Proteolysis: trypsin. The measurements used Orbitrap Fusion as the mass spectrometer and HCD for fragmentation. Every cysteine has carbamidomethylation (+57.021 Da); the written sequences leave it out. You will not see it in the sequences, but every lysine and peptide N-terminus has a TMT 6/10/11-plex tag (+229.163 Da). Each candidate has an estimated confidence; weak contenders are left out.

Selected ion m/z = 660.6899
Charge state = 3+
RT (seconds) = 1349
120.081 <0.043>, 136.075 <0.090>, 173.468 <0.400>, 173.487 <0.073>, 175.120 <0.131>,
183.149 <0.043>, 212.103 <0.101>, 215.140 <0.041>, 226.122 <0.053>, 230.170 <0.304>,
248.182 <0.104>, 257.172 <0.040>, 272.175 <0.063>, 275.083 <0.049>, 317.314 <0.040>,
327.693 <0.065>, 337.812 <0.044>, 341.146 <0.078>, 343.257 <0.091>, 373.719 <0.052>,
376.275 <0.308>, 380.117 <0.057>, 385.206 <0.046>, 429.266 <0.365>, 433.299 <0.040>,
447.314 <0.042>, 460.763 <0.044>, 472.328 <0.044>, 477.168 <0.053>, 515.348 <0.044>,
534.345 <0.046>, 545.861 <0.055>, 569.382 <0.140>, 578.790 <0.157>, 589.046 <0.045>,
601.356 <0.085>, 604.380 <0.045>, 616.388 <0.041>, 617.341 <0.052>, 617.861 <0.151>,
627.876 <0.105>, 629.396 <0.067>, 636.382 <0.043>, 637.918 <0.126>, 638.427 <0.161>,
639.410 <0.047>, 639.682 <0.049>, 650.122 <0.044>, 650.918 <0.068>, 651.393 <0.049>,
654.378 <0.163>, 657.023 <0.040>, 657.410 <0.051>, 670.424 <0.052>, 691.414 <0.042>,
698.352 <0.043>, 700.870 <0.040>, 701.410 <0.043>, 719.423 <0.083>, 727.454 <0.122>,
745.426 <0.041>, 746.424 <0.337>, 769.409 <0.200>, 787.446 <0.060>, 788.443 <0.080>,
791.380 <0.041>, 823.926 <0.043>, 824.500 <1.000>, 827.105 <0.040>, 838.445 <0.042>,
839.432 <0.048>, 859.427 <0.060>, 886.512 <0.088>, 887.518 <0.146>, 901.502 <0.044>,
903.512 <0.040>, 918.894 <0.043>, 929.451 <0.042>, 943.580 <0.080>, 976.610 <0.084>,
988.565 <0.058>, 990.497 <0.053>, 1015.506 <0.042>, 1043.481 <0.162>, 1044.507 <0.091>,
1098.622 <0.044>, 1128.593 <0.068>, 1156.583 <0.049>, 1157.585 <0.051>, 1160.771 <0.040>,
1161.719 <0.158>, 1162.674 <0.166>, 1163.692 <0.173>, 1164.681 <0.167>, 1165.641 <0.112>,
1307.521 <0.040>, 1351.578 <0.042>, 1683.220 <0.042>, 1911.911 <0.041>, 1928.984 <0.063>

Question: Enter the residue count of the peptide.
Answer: It contains 17 residues.

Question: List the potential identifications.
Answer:
  AGAPQDCNLPGTPAIIR (secure)

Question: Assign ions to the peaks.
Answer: 175.120 = y1 +R, 472.328 = y4 +AII, 569.382 = y5 +P, 670.424 = y6 +T, 727.454 = y7 +G, 824.500 = y8 +P, 429.266 = b3 +AGA, 654.378 = b5 +PQ, 769.409 = b6 +D, 929.451 = b7 +C, 1043.481 = b8 +N, 1156.583 = b9 +L, 636.382 = b5-H2O, 226.122 = internal GAP, 341.146 = internal PQD, 230.170 = cleaved tag, 1157.585 = b9 M+1

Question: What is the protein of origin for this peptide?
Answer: Uncharacterized protein (CHLRE_09g398250v5, A0A2K3DD14), residues 49 to 65.

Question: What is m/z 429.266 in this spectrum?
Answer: m/z 429.266 is labelled b3, which refers to the first 3 residues (AGA), charge 1+.